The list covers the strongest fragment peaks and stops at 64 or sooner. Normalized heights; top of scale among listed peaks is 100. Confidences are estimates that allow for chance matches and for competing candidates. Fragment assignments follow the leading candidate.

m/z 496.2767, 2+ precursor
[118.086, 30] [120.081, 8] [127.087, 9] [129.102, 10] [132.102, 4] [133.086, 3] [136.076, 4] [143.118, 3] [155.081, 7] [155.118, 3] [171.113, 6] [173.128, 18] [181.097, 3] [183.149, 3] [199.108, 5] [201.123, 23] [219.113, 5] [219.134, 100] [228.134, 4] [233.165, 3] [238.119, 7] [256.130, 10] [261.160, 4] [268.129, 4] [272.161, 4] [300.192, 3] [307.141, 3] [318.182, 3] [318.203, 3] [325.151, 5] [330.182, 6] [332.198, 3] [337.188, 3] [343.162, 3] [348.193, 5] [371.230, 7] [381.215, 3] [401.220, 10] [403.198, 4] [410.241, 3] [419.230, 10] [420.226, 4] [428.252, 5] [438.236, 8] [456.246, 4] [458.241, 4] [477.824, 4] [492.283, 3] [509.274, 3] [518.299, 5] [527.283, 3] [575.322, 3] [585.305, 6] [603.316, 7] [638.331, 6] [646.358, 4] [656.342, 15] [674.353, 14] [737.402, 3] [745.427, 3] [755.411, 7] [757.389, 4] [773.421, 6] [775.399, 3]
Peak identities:
118.086  y1+
120.081  imm. F
127.087  a2+
143.118  AV-CO internal
155.081  b2+
171.113  AV internal
181.097  PT-H2O internal
199.108  PT internal
201.123  y2-H2O+
219.113  FA internal
219.134  y2+
228.134  a3+
233.165  LF-CO internal
238.119  b3-H2O+
256.130  b3+
261.160  LF internal
272.161  AVT internal
300.192  y3-H2O+
318.182  FAV internal
318.203  y3+
325.151  b4-H2O+
330.182  SLF-H2O internal
332.198  LFA internal
343.162  b4+
348.193  SLF internal
371.230  y4-H2O+
419.230  SLFA internal
428.252  a5+
438.236  b5-H2O+
456.246  b5+
518.299  y5-H2O+
575.322  a6+
585.305  b6-H2O+
603.316  b6+
646.358  a7+
656.342  b7-H2O+
674.353  b7+
745.427  a8+
755.411  b8-H2O+
773.421  b8+
Sequence: GPTSLFAVTV
P(correct): 0.99
Mods: none
Chemical formula: C46H74N10O14
Theoretical neutral mass: 990.5386 Da
Mass error: +0.3 ppm
Share of listed intensity explained: 77%
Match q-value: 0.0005
Protein match: Heterogeneous nuclear ribonucleoprotein U (HNRNPU, Q00839)
Location: 189-198

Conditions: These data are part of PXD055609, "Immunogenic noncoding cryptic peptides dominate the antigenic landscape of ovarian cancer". The sample was obtained from Homo sapiens. Sample details: clinical group: metastatic ovarian cancer; extract: HLA class I immunopeptidome. Take into account that no protease digestion was applied to these peptides. MS instrument: Orbitrap Eclipse | fragmentation: HCD.